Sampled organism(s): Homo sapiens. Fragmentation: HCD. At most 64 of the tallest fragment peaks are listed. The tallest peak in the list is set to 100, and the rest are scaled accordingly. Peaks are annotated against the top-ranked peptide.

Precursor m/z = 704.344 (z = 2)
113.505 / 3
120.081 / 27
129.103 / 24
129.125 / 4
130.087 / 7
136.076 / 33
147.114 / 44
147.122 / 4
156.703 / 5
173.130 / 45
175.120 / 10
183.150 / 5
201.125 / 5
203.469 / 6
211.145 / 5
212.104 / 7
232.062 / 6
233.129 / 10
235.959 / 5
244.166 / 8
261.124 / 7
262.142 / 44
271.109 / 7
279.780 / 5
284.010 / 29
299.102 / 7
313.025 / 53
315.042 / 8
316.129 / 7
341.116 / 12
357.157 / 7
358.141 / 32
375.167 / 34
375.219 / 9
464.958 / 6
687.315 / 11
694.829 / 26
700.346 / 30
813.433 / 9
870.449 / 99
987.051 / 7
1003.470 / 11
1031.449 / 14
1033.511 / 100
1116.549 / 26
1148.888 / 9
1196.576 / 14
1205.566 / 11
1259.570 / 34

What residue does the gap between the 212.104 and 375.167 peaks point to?
The interval measures 163.063 and matches tyrosine (Y), residue mass 163.063.

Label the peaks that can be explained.
y1+	175.120
y5+	700.346
y6+	813.433
y7+	870.449
y8+	1033.511
y9+	1196.576
b2+	212.104
b3+	375.167
b3-H2O+	357.157
b3-NH3+	358.141
int PY-CO	233.129
int PY	261.124
imm F	120.081
imm Y	136.076

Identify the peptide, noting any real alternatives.
- NPYYGLFQYSR, probability 0.99